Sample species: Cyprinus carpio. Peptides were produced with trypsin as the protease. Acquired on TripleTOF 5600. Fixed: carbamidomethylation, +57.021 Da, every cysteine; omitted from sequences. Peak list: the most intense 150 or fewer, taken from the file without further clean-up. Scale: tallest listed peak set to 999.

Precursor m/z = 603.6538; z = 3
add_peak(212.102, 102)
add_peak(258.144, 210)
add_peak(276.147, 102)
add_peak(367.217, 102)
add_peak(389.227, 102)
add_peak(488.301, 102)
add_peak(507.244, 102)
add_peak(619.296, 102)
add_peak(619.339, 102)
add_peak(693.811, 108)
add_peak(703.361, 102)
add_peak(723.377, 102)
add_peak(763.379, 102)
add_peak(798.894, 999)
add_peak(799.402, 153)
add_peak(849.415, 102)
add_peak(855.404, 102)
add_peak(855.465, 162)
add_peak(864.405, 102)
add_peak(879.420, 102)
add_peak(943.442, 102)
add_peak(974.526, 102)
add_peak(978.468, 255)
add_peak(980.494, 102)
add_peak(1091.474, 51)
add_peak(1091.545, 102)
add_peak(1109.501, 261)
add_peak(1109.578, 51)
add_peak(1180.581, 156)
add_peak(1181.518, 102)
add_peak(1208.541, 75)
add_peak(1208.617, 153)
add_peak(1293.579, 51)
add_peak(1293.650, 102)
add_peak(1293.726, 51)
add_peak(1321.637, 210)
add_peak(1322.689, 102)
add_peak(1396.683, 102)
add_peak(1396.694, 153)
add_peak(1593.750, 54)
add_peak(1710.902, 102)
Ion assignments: 276.147 is y2, 389.227 is y3, 488.301 is y4, 619.339 is y5, 1396.694 is y11, 763.379 is y12++, 798.894 is y13++, 1321.637 is b11, 258.144 is y2-H2O, 1109.501 is y9-H2O, 799.402 is y13++ M+1
Proposed peptide: VLAEIRSEYEMVIEK
Match confidence: 90%
Other possibilities: none in contention
Chemical formula: C80H133N19O26S | Monoisotopic mass: 1807.9390 Da | Precursor mass error: +0.3 ppm | Intensity explained: 45% | Precursor neutral mass: 1807.940 Da | Order not shown by the fragments: V1-L2, I5-E10, E14-K15